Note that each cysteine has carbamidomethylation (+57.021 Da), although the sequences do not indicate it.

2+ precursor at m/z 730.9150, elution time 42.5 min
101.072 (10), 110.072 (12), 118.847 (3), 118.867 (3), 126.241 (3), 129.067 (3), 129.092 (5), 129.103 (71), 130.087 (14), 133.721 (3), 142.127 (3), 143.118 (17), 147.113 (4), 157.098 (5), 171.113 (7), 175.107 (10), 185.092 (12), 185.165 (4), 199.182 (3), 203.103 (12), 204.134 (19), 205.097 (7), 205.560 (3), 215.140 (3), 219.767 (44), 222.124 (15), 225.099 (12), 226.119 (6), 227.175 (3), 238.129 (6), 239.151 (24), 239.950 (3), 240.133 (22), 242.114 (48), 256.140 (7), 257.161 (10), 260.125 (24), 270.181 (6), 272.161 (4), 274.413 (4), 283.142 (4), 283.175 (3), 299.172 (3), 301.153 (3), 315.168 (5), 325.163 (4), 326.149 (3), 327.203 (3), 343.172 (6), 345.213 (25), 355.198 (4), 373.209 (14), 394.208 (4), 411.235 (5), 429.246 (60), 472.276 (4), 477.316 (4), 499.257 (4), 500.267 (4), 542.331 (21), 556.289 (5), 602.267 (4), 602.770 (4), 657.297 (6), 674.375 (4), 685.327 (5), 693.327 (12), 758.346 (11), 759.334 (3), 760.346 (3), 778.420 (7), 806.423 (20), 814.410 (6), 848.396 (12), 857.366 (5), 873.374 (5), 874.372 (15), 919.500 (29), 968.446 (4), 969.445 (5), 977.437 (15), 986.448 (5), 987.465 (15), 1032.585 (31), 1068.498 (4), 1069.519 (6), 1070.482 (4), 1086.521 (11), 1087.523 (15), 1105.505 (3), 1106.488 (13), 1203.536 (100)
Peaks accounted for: immonium Q (101.072), immonium H (110.072), y1-H2O (129.103), y1-NH3 (130.087), a2 (143.118), y1 (147.113), b2 (171.113), y2 (204.134), int(PQG) (283.142), b3 (299.172), y3-NH3 (315.168), y4-H2O (411.235), y4 (429.246), int(HLIL) (477.316), y5 (542.331), y12^2+ (674.375), b6 (693.327), a7 (778.420), b7 (806.423), b8 (919.500), b9 (1032.585)
Top hit: LGQQEHLILPQGK
How sure: near certain, 99%
Modified residues: none; Monoisotopic mass: 1459.8147 Da; Explained intensity: 34%; Protein: Large ribosomal subunit protein mL46 (mRpL46, Q9W086); Protein positions: 148-160; Measured neutral mass: 1459.815 Da; Stretches of unproven order: Q4-H6, P10-Q11

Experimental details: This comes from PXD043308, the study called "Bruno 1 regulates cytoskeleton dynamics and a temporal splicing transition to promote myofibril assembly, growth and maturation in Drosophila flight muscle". Organism(s): Drosophila melanogaster. Conditions of this sample: material: flight muscle. Protease used: trypsin. Instrument: Q Exactive HF, HCD.